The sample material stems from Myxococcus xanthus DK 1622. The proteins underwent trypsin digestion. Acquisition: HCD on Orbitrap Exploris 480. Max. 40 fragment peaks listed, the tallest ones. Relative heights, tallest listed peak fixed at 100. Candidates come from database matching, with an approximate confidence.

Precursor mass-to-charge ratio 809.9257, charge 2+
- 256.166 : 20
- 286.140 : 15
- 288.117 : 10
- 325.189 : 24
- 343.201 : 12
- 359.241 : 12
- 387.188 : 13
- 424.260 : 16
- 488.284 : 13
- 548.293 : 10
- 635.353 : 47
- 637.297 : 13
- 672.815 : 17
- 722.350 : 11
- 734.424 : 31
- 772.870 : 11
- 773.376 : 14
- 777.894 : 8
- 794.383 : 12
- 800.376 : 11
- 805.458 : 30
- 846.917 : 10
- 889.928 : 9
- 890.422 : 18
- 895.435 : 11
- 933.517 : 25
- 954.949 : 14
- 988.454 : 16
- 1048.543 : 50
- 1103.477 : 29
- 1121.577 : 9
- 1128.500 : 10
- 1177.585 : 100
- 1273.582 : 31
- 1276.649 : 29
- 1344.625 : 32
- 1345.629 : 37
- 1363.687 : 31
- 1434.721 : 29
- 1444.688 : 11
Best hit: AIASVEDQAVFEAIR
Confidence: very high
Also possible: none in contention
Calculated monoisotopic mass: 1617.8362 Da; Precursor mass error: +0.4 ppm; Share of listed intensity explained: 55%; Cleavages seen: 11 of 14; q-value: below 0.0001; Species: Myxococcus xanthus; Measured neutral mass: 1617.837 Da
Fragment matches:
b3	256.166
b4-H2O	325.189
b4	343.201
y3	359.241
b5-H2O	424.260
y4	488.284
y5	635.353
y6	734.424
y7	805.458
y8	933.517
y9	1048.543
y10	1177.585
y11	1276.649
y12	1363.687
y13	1434.721
Further peaks fit a co-eluting peptide: VADTMESFTVAGIDSTHDEMLR, 3+, precursor 809.04. Ions: b3 286.140, b4 387.188, y6 800.376, y8 988.454, y9 1103.477, y11 1273.582, y12 1344.625